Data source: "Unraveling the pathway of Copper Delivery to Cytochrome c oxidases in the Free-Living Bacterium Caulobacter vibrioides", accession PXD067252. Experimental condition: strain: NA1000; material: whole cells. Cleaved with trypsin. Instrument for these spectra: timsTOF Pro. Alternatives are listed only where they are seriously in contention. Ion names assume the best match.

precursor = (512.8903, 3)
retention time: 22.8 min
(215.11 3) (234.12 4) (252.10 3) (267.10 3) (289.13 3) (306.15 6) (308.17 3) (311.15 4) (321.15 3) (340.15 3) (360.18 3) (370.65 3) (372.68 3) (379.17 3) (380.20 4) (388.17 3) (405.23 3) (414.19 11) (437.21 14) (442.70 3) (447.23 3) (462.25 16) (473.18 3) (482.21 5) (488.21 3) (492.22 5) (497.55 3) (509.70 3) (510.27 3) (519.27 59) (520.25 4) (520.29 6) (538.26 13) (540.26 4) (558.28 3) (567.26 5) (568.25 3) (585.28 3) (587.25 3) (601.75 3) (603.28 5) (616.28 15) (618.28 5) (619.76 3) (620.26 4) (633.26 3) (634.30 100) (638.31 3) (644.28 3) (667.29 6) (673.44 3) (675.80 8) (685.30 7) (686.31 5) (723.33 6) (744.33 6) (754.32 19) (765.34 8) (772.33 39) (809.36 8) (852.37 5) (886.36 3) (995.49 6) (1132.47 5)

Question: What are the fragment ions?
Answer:
405.23	y3
462.25	y4
519.27	y5
634.30	y6
765.34	y7
852.37	y8
675.80	y12^2
437.21	b4
538.26	b5
685.30	b6
772.33	b7
509.70	b9^2
289.13	y2-NH3
616.28	y6-H2O
520.25	b5-H2O
667.29	b6-H2O
754.32	b7-H2O
744.33	a7
473.18	int HTM(ox)S

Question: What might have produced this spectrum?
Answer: GEIHTM(ox)SMDGGVMR
Probability: 99%

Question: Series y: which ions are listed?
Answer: y3, y4, y5, y6, y7, y8 and y12.

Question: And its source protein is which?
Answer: Copper(I)-binding protein (CCNA_03617, A0A0H3CFF5), residues 67 to 80.